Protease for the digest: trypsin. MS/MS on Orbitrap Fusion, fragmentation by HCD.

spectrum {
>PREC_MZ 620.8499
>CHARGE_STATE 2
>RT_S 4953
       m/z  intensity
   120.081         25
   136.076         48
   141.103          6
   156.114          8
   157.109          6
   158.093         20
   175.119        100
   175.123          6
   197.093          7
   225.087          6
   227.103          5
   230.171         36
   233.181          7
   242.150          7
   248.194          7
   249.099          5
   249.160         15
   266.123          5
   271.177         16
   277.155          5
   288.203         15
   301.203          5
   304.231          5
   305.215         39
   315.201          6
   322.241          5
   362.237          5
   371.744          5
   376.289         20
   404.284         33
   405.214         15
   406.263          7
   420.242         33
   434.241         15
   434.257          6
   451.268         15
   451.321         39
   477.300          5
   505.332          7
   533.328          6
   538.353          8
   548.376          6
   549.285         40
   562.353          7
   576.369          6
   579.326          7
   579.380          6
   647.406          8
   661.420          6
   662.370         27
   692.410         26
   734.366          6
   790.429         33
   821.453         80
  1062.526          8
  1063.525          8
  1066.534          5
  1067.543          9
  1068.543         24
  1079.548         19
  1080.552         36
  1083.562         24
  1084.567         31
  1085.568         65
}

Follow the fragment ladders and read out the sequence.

The precursor ion at m/z 620.8499 carries charge 2+, so its neutral mass is 1239.685 Da.

For the y series, read from the C-terminus and start from water plus a proton (19.018):
y1 175.119: +156.101 = R
y2 288.203: +113.084 = L/I
y3 451.268: +163.065 = Y
y4 579.326: +128.058 = Q
y5 692.410: +113.084 = L/I
y6 821.453: +129.043 = E
Delta mass, final y ion to intact peptide (MH+): 419.24 = D with the terminal +304.21

b ladder (N-terminus first), start = proton (1.007):
b1 420.242: +419.235 = D with the terminal +304.21
b2 549.285: +129.043 = E
b3 662.370: +113.085 = L/I
b4 790.429: +128.059 = Q
From the last b ion up to MH+ less water: 432.25 = a gap, not read here

The peptide comes out as [+304.2071]-DELQYLR, calculated mass 1239.678 Da. These steps cannot tell L from I.

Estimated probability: 99%
Peak assignments: [(175.119, "y(1)"), (288.203, "y(2)"), (451.268, "y(3)"), (579.326, "y(4)"), (692.410, "y(5)"), (821.453, "y(6)"), (420.242, "b(1)"), (549.285, "b(2)"), (662.370, "b(3)"), (790.429, "b(4)"), (157.109, "y(1)-H2O"), (158.093, "y(1)-NH3"), (271.177, "y(2)-NH3"), (434.241, "y(3)-NH3"), (242.150, "internal LQ"), (249.160, "internal YL-CO"), (277.155, "internal YL"), (405.214, "internal LQY"), (136.076, "Imm-Y"), (305.215, "tag ion")]